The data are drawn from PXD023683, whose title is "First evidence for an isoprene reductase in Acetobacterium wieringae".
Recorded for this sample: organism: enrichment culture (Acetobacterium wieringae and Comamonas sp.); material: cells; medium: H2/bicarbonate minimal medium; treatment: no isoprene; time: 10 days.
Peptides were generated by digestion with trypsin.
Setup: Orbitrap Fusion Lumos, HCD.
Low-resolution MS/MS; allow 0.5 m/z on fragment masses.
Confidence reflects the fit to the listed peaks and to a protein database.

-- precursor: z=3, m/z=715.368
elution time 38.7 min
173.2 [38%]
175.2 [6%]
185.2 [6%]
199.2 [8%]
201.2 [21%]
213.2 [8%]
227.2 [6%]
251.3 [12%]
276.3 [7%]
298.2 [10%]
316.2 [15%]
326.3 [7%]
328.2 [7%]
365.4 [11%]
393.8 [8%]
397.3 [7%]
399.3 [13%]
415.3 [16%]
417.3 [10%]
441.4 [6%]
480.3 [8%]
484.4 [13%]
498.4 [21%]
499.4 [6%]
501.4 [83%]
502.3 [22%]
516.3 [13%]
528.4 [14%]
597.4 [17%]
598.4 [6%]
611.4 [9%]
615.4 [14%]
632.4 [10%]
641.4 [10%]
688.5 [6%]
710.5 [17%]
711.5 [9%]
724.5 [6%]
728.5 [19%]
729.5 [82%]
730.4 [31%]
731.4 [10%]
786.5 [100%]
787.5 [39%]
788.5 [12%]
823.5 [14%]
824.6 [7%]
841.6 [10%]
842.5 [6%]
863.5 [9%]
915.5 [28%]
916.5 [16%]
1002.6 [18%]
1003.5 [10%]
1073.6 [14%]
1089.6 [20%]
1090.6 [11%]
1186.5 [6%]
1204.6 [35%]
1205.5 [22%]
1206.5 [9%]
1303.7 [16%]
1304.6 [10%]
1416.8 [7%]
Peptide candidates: {"TVDTVVLLVDSSEGPMPQTR": "very high, 99%"}
Mods: none
Formula: C91H154N24O33S
Intensity explained: 84%
Cleavages seen: 16 of 19
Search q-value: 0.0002
Interpreted peaks: a2 = 173.2, y1 = 175.2, b2 = 201.2, y4^2 = 251.3, y2 = 276.3, b3-18 = 298.2, b3 = 316.2, y6^2 = 365.4, y7^2 = 393.8, b4-18 = 399.3, b4 = 417.3, y4-17 = 484.4, b5-18 = 498.4, b5-18 iso1 = 499.4, y4 = 501.4, y4 iso1 = 502.3, b5 = 516.3, b10^2 = 528.4, b6-18 = 597.4, b6-18 iso1 = 598.4, b6 or b12^2 = 615.4, y5 = 632.4, b7-18 = 710.5, b7 = 728.5, y6 = 729.5, y6 iso1 = 730.4, y7 = 786.5, y7 iso1 = 787.5, b8-18 = 823.5, b8-18 iso1 = 824.6, b8 = 841.6, b8 iso1 = 842.5, y8 = 915.5, y8 iso1 = 916.5, y9 = 1002.6, y9 iso1 = 1003.5, y10 = 1089.6, y10 iso1 = 1090.6, y11-18 = 1186.5, y11 = 1204.6, y11 iso1 = 1205.5, y12 = 1303.7, y12 iso1 = 1304.6, y13 = 1416.8